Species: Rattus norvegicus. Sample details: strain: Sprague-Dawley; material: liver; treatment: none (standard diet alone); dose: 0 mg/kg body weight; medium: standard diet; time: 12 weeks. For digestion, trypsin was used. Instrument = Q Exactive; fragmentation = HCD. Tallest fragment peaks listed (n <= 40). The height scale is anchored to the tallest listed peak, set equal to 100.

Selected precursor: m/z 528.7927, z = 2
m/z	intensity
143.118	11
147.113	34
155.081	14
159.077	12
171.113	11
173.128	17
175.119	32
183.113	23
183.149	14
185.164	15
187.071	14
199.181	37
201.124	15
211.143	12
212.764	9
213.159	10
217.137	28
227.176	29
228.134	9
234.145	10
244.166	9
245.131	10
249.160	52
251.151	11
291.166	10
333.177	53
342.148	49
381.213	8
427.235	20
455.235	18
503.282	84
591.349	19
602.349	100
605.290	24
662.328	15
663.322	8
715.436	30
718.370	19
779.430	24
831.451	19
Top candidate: [Glu->pyro-Glu]-EVMIVGIGEK
Estimated confidence: more likely than not, 75%
Peak identities: 147.113 y1; 333.177 y3; 503.282 y5; 602.349 y6; 715.436 y7; 342.148 b3; 455.235 b4; 183.113 a2; 427.235 a4; 143.118 GI-CO internal; 159.077 GE-CO internal; 171.113 GI internal; 185.164 IV-CO internal; 187.071 GE internal; 213.159 IV internal; 217.137 MI-CO internal; 228.134 GIG internal; 245.131 MI internal